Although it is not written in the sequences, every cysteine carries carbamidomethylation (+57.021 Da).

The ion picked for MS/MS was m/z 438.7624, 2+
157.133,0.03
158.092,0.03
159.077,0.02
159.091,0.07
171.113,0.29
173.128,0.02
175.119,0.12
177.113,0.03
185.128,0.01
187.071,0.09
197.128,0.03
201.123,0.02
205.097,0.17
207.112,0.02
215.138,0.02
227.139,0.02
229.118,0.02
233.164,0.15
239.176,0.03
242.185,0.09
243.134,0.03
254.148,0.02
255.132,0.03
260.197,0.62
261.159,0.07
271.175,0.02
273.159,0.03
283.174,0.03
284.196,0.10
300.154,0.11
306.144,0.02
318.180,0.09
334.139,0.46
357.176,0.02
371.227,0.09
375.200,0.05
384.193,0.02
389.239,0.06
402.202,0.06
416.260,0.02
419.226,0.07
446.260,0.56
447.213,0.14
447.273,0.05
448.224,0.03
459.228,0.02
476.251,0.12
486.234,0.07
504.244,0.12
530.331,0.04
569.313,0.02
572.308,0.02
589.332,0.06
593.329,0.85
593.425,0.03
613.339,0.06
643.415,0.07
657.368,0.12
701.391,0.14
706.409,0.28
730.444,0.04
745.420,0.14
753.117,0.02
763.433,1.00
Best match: LGLFGELK
Match confidence: 99%
Mods: none
Formula: C42H69N9O11
Error: -1.6 ppm
Bonds covered: 6 of 7
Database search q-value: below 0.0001
Source protein: HNH domain-containing protein (SPOA0125, Q5LLA1)
Residues: 259-266
Measured neutral mass: 875.510 Da
Order taken from the database: L7-K8
Ion assignments: int. GE-CO at 159.077, b2 at 171.113, int. GE at 187.071, int. FG at 205.097, int. EL-CO at 215.138, int. LF-CO at 233.164, y2-H2O at 242.185, int. EL at 243.134, y2 at 260.197, int. LF at 261.159, b3 at 284.196, int. GEL at 300.154, int. GLF at 318.180, int. FGE at 334.139, y3-H2O at 371.227, int. GLFG at 375.200, y3 at 389.239, y4 at 446.260, y5 at 593.329, y6 at 706.409, y7-H2O at 745.420, y7 at 763.433

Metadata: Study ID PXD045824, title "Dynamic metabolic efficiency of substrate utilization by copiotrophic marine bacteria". The study's record names Alteromonas macleodii and Ruegeria pomeroyi DSS-3. Recorded for this sample: strain: DSS-3; material: cells; medium: acetate. Digested with trypsin. These spectra were measured on Orbitrap Fusion.